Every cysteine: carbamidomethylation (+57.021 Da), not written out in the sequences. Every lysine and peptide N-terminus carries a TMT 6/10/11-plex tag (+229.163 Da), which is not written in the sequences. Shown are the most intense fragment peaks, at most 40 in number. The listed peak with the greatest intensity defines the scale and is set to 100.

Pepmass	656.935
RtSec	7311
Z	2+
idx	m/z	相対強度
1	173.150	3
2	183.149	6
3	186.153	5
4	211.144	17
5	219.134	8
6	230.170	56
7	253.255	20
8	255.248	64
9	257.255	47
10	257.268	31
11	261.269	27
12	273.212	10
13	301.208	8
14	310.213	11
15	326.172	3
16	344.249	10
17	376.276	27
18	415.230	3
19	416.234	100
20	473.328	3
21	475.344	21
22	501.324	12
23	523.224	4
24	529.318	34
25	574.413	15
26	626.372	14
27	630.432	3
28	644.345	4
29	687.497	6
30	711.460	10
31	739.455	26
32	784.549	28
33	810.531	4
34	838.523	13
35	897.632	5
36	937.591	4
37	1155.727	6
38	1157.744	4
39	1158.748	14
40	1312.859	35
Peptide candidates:
- ADLPLVVK (0.99)
Formula: C56[13C]8H111N11[15N]2O15; Intensity explained: 66%; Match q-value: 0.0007; Source protein: aldehyde dehydrogenase (NAD(+)) (A0A3Q2D3U8); Location: 137-144; Species: Cyprinodon variegatus; Precursor neutral mass: 1311.855 Da; Order not fixed by the main ion series: none
Explained peaks: [(376.276, "y1"), (475.344, "y2"), (574.413, "y3"), (687.497, "y4"), (344.249, "y4^2"), (784.549, "y5"), (897.632, "y6"), (301.208, "b1"), (416.234, "b2"), (529.318, "b3"), (626.372, "b4"), (739.455, "b5"), (838.523, "b6"), (937.591, "b7"), (273.212, "a1"), (501.324, "a3"), (711.460, "a5"), (810.531, "a6"), (1312.859, "p"), (183.149, "int. LP-CO"), (211.144, "int. LP"), (310.213, "int. PLV"), (326.172, "int. DLP"), (230.170, "tag ion")]

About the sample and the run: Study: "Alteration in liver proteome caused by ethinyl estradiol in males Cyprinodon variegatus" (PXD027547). Organism of origin: Cyprinodon variegatus. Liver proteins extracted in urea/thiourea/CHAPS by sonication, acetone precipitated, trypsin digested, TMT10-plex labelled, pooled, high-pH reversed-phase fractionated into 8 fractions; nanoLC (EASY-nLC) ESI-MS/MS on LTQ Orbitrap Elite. Conditions of this sample: run type: fraction series; material: liver; sex: male; TMT mix: 5 ethinyl estradiol 100 ng/L pools and 5 solvent control (DMSO) pools; time: 7 days exposure. The digest was prepared with trypsin. Note that the instrument was LTQ Orbitrap Elite.